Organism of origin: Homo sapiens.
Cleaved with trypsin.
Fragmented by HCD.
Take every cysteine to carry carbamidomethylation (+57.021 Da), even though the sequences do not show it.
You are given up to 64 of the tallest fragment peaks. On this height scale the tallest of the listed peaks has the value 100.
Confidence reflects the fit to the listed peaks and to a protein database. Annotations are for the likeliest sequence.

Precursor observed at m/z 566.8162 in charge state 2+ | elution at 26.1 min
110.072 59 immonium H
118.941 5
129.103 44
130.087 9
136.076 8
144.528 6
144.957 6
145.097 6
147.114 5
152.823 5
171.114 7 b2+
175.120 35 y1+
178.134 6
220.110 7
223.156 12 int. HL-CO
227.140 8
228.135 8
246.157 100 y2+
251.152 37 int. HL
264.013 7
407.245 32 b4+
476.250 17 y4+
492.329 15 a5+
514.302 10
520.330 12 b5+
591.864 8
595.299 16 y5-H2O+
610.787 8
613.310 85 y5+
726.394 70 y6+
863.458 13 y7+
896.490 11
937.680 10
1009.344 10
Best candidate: LGVHLHTEAR
Confidence in the match: secure
Close rivals: none close
Modified residues: none | Chemical formula: C49H81N17O14 | Calculated mass: 1131.6149 Da | Precursor mass error: +2.6 ppm | Share of listed intensity explained: 73% | Backbone bonds with an ion: 7 of 9 | Protein match: Tumor necrosis factor ligand superfamily member 9 (TNFSF9, P41273) | Residues: 212-221 | Measured neutral mass: 1131.618 Da | Order not fixed by the main ion series: L1-G2, T7-E8